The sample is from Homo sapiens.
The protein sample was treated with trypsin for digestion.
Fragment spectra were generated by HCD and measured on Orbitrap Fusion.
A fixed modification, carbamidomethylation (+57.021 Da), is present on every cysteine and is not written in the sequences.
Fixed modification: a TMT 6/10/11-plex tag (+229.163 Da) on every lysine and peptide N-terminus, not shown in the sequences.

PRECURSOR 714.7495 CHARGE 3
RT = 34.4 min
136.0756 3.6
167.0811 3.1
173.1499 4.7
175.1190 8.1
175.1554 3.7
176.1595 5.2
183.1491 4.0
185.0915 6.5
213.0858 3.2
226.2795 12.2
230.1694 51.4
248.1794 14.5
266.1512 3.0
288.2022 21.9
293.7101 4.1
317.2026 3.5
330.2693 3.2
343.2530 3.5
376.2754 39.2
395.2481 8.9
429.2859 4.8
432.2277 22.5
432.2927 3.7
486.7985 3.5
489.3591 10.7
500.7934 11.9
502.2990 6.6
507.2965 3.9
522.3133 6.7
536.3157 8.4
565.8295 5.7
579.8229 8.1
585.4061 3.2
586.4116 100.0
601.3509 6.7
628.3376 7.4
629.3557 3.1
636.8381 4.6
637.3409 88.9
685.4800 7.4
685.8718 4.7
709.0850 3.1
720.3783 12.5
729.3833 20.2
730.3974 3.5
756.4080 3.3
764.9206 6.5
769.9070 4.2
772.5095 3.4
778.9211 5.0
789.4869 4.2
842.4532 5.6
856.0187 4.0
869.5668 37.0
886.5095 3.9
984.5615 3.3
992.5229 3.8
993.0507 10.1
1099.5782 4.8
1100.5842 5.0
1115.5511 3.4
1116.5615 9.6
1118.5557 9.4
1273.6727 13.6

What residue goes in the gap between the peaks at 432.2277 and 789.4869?
They sit 357.2592 apart, and that matches lysine (K) with a TMT 6/10/11-plex tag (residue mass 357.2579).

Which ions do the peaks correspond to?
376.28	y1
489.36	y2
586.41	y3
293.71	y3++
685.48	y4
772.51	y5
869.57	y6
856.02	y12++
317.20	b1
432.23	b2
789.49	b3
395.25	b3++
500.79	b5++
536.32	b6++
579.82	b7++
1273.67	b8
637.34	b8++
685.87	b9++
729.38	b10++
778.92	b11++
628.34	b8-H2O++
720.38	b10-H2O++
769.91	b11-H2O++
709.09	p-NH3+++
167.08	internal PS-H2O
185.09	internal PS
213.09	internal DP
230.17	intact tag

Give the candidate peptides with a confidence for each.
SDKPNASDPSVPLK (confident)

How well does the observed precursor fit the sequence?
theoretical_mz=714.7506; error=-1.6 ppm.

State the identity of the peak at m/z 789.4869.
For m/z 789.4869, the assignment is b3: the first 3 residues (SDK), charge 1+.

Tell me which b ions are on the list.
b1, b2, b3, b5, b6, b7, b8, b9, b10 and b11.

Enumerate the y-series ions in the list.
y1, y2, y3, y4, y5, y6 and y12.